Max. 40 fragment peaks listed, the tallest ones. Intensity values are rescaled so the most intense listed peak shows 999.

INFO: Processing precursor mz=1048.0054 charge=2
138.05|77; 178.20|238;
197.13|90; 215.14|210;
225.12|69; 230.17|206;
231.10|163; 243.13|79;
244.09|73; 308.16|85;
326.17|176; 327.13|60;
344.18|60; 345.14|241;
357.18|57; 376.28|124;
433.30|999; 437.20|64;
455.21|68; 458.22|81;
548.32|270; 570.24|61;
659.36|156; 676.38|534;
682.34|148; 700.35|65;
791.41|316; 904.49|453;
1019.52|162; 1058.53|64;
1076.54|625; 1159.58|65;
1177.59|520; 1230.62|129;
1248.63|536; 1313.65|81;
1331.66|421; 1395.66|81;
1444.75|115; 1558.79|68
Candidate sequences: {"EITENLM(+15.99)ATGDLDQDGK(+229.16)": 0.99}
Theoretical neutral mass: 2093.9990 Da; Precursor mass error: -1.3 ppm; Cleavages seen: 13 of 16; Protein: Plastin-2 (Lcp1, Q61233); Protein positions: 52-68; Taxon: Mus musculus
Peaks accounted for: 433.30 = y2 | 1076.54 = y8 | 1248.63 = y10 | 676.38 = y4 | 1177.59 = y9 | 904.49 = y6 | 1331.66 = y11-CH4SO | 791.41 = y5 | 548.32 = y3 | 345.14 = internal TEN | 215.14 = a2 | 230.17 = intact tag | 326.17 = b3-H2O | 231.10 = internal TE | 1019.52 = y7 | 659.36 = y4-NH3 | 682.34 = b6-H2O | 1230.62 = y10-H2O | 376.28 = y1 | 1444.75 = y12-CH4SO | 458.22 = internal ITEN | 1395.66 = y11 | 243.13 = b2 | 244.09 = internal EN | 225.12 = b2-H2O | 1558.79 = y13-CH4SO | 455.21 = b4-H2O | 700.35 = b6 | 1159.58 = y9-H2O | 1058.53 = y8-H2O | 570.24 = b5-NH3 | 344.18 = b3 | 327.13 = internal TEN-H2O | 357.18 = internal ENL

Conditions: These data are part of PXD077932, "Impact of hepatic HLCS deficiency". Sample: Mus musculus. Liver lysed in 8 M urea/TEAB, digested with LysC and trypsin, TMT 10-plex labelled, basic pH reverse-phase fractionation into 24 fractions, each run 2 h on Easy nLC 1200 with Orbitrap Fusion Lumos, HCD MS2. Recorded for this sample: run type: fraction series; material: liver; genotype: Hlcs floxed; time: 24 h fasted; tmt mix: eGFP-injected control and iCre-injected Hlcs liver knockout; fraction: 13. Proteolysis was carried out with trypsin. How were the spectra acquired? On Orbitrap Fusion Lumos, using HCD.